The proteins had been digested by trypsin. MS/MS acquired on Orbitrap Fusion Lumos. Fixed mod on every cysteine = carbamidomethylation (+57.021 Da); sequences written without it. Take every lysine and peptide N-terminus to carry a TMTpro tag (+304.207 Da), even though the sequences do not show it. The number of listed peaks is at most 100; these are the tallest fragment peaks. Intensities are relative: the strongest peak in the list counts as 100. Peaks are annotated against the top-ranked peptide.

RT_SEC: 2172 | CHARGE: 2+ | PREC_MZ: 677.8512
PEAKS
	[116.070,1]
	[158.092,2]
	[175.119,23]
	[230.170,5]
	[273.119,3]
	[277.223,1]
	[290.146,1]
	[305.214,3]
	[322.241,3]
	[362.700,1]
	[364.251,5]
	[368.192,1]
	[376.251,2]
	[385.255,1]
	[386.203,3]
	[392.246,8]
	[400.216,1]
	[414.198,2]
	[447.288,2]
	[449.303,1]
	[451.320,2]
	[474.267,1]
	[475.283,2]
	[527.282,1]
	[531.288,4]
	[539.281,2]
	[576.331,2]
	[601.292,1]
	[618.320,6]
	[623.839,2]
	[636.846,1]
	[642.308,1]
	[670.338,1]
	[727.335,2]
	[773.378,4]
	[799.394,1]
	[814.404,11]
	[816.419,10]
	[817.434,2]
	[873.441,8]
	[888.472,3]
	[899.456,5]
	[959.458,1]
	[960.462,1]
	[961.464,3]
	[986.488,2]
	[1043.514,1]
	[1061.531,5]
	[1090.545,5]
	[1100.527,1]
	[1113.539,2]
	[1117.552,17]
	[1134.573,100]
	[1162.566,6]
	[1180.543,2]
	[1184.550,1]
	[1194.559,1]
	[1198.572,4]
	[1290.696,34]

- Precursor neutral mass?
  1353.688 Da, from (m/z − 1.00728) × 2.

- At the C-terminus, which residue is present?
  It is arginine (R).

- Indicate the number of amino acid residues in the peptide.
  Residues: 10.

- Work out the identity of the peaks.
  y1	175.12
y2	290.15
y4	474.27
y5	531.29
y6	618.32
y8	816.42
b1	392.25
b2	539.28
y1-NH3	158.09
y2-NH3	273.12
y3-NH3	386.20
y6-NH3	601.29
y8-NH3	799.39
y9-CH4SO	899.46
b2-CH4SO	475.28
b6-CH4SO	817.43
b7-CH4SO	888.47
b9-H2O	1162.57
a1	364.25
int. PTSGA	414.20
int. PTSGAL	527.28
whole tag	305.21

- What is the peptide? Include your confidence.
  SM[Oxidation]PTSGALDR
Estimated confidence: very strong, 99%

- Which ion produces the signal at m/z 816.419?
  The peak at m/z 816.419 belongs to y8, i.e. the last 8 residues (PTSGALDR), charge 1+.